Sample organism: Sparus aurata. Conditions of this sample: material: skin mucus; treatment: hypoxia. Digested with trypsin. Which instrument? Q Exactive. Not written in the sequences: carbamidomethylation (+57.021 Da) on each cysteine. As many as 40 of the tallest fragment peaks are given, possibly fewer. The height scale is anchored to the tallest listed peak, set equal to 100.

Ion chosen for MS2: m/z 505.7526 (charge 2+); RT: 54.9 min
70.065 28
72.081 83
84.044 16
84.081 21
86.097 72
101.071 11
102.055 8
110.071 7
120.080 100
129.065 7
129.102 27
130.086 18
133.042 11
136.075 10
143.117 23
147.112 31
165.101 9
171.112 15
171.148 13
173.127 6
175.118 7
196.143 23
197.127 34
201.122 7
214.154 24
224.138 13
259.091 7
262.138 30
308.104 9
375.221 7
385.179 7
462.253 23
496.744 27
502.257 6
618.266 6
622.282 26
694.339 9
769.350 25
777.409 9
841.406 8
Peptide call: QLFCSIDK - 99%
Modified residues: only the fixed ones | Theoretical neutral mass: 1009.4903 Da | Precursor mass error: +0.4 ppm | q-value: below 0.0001 | Protein: Phosphatidylinositol transfer protein alpha isoform (PITPNA, A0A671Y4W1) | Location: 221-228 | Taxon: Sparus aurata | Neutral mass: 1009.491 Da | Order not fixed by the main ion series: Q1-L2
Annotated peaks:
84.04: Imm-Q-NH3
84.08: Imm-K-NH3
86.10: Imm-L/I
101.07: a1
120.08: Imm-F
129.10: y1-H2O
130.09: y1-NH3
133.04: Imm-C(cam)
147.11: y1
173.13: int(SI-CO)
201.12: int(SI)
214.15: a2
224.14: b2-H2O
262.14: y2
308.10: int(FC)
375.22: y3
385.18: y6^2+
462.25: y4
496.74: p-H2O^2+
618.27: b5-H2O
622.28: y5
769.35: y6